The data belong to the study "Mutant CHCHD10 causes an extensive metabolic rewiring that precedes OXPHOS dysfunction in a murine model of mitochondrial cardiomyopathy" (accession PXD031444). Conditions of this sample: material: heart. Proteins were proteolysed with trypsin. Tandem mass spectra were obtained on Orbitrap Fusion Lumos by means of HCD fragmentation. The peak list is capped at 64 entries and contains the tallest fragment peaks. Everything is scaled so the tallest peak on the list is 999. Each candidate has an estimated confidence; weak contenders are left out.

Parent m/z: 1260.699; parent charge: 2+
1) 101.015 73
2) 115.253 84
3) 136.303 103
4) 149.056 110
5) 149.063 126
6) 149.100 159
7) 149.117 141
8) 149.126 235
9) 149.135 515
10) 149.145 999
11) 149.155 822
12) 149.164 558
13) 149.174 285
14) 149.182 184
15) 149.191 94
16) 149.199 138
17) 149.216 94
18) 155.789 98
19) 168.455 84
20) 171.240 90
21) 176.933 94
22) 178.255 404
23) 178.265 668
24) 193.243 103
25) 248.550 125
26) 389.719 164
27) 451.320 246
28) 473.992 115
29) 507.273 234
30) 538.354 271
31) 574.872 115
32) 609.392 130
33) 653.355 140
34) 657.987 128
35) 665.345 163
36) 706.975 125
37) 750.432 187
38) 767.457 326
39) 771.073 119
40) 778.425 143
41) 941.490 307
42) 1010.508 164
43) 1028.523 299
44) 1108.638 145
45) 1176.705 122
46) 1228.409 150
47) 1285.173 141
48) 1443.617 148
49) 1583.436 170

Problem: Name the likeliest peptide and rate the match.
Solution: [TMTpro]-SDTGLYSITAVNNLGTASK[TMTpro], 99%

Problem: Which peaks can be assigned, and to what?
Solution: y1 (451.32), b2 (507.27), y2 (538.35), y3 (609.39), b4 (665.35), y5-NH3 (750.43), y5 (767.46), b5 (778.43), b6 (941.49), b7-H2O (1010.51), b7 (1028.52), y8 (1108.64)

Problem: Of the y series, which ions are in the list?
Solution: y1, y2, y3, y5 and y8.

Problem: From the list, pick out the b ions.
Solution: b2, b4, b5, b6 and b7.